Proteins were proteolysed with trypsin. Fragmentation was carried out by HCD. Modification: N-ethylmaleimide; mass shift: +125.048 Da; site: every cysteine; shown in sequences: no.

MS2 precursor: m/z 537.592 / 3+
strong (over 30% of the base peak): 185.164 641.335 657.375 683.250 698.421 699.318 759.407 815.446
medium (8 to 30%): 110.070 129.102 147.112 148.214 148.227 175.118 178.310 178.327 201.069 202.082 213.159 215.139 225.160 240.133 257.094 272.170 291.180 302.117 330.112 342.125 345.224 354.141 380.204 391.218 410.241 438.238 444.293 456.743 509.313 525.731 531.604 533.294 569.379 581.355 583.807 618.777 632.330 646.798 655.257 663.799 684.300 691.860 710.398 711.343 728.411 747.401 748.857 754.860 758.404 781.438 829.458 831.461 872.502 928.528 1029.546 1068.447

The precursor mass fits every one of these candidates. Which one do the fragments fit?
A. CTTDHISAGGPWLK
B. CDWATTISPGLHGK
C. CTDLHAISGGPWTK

Answer: A, CTTDHISAGGPWLK. For the b and y ions, the match counts are 13 for A, 2 for B and 4 for C.

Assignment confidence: confident, 99%
Peak annotations:
110.070  imm H
129.102  y1-H2O+
147.112  y1+
201.069  a1+
272.170  y4++
302.117  a2+
330.112  b2+
342.125  b5++
354.141  TDH internal
533.294  y10++
632.330  y12-H2O++
641.335  y12++
655.257  a5+
657.375  y6+
683.250  b5+
691.860  y13++
728.411  y7+
815.446  y8+
928.528  y9+
1068.447  b10+